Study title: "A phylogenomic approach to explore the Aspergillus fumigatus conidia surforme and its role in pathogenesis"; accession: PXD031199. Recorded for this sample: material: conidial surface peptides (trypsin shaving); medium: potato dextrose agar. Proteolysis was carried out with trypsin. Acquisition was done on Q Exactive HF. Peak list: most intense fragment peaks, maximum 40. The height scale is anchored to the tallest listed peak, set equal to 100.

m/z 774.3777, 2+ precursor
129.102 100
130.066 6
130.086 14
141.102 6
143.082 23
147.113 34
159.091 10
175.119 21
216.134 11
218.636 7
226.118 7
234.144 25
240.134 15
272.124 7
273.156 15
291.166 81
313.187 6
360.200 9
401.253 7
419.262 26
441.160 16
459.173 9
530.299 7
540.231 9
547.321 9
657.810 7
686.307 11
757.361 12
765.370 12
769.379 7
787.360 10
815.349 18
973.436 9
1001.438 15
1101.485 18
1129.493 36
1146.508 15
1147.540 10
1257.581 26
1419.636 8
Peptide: AAEEEREWQKGSK
ID confidence: 0.99
Elemental formula: C65H102N20O24
Theoretical neutral mass: 1546.7376 Da
Error: +2.1 ppm
Intensity explained: 75%
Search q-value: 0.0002
Protein: Coiled-coil domain-containing protein 124 homolog (IFM60648_09428, A0ABQ1B367)
Residues: 36-48
Peak assignments: 129.102 (y1-H2O) | 130.086 (y1-NH3) | 143.082 (b2) | 147.113 (y1) | 159.091 (imm. W) | 216.134 (y2-H2O) | 234.144 (y2) | 272.124 (b3) | 273.156 (y3-H2O) | 291.166 (y3) | 401.253 (y4-H2O) | 419.262 (y4) | 459.173 (AEEE internal) | 530.299 (y5-NH3) | 547.321 (y5) | 657.810 (b11++) | 686.307 (b6) | 765.370 (precursor-H2O++) | 787.360 (a7) | 815.349 (b7) | 973.436 (a8) | 1001.438 (b8) | 1129.493 (b9) | 1257.581 (b10)